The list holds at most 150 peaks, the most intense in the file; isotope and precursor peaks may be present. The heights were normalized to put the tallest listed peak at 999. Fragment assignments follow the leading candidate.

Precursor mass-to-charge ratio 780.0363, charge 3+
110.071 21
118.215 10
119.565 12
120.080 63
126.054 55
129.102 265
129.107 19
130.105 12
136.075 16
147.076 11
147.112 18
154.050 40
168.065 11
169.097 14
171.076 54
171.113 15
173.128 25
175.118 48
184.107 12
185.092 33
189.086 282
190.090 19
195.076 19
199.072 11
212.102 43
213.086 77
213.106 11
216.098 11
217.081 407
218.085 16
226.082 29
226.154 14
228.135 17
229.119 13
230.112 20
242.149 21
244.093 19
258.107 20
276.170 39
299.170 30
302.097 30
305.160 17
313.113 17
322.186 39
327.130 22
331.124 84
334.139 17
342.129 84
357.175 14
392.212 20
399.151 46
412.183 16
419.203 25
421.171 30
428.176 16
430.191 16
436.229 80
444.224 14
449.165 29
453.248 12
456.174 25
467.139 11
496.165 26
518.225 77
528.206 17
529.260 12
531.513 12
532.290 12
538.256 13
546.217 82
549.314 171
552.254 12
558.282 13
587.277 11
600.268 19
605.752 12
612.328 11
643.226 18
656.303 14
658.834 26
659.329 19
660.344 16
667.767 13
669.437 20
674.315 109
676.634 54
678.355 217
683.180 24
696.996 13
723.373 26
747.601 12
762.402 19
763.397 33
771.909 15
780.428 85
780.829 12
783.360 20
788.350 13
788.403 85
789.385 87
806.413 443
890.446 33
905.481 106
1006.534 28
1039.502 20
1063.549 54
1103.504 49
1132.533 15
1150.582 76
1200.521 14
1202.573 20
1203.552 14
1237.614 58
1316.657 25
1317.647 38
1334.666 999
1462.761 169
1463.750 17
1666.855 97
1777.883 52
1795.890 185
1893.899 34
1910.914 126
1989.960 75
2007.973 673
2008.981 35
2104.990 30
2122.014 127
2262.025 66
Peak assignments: {"175.118": "y1 +R", "322.186": "y2 +F", "436.229": "y3 +N", "549.314": "y4 +L", "678.355": "y5 +E", "806.413": "y6 +Q", "905.481": "y7 +V", "453.248": "y7^2", "1006.534": "y8 +T", "1063.549": "y9 +G", "1150.582": "y10 +S", "1237.614": "y11 +S", "1334.666": "y12 +P", "1462.761": "y13 +K", "1666.855": "y15 +GF", "1795.890": "y16 +E", "1910.914": "y17 +D", "2007.973": "y18 +P", "2122.014": "y19 +N", "217.081": "b2 +SE", "331.124": "b3 +N", "428.176": "b4 +P", "305.160": "y2-NH3", "419.203": "y3-NH3", "532.290": "y4-NH3", "660.344": "y5-H2O", "788.403": "y6-H2O", "789.385": "y6-NH3", "1316.657": "y12-H2O", "1317.647": "y12-NH3", "658.834": "y12-H2O^2", "723.373": "y13-NH3^2", "1777.883": "y16-H2O", "1893.899": "y17-NH3", "1989.960": "y18-H2O", "2104.990": "y19-NH3", "199.072": "b2-H2O", "313.113": "b3-H2O", "189.086": "a2", "184.107": "internal-NP-CO", "185.092": "internal-PS", "212.102": "internal-NP", "213.086": "internal-PD", "216.098": "internal-EN-CO", "226.082": "internal-EN-H2O", "226.154": "internal-KP", "228.135": "internal-VQ", "230.112": "internal-QE-CO", "244.093": "internal-EN", "258.107": "internal-QE", "276.170": "internal-FK", "302.097": "internal-DEG", "327.130": "internal-NPD", "334.139": "internal-EGF", "342.129": "internal-PDE", "357.175": "internal-VQE", "399.151": "internal-PDEG", "430.191": "internal-PSSGT", "449.165": "internal-DEGF", "456.174": "internal-ENPD", "529.260": "internal-PSSGTV", "546.217": "internal-PDEGF", "674.315": "internal-PDEGFK", "120.080": "Imm-F", "190.090": "a2 iso1", "213.106": "internal-NP iso1", "218.085": "b2 iso1", "2008.981": "y18 iso1"}
Suggested sequence: SENPDEGFKPSSGTVQELNFR
Probability: 99%
Modifications: none
Mass error: -0.1 ppm
Intensity explained: 79%
Observed mass: 2337.087 Da

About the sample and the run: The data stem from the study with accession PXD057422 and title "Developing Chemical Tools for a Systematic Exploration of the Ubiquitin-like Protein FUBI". The sample was obtained from Homo sapiens. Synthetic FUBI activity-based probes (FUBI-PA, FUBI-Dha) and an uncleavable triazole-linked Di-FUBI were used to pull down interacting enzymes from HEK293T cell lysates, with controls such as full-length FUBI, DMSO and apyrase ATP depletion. Conditions of this sample: strain: HEK293T; material: cell lysate pulldown; extract: neutravidin affinity pulldown. Digestion enzyme: trypsin. Which instrument? Orbitrap Exploris 480. Fragment peaks have been charge-reduced to 1+ wherever their charge could be determined.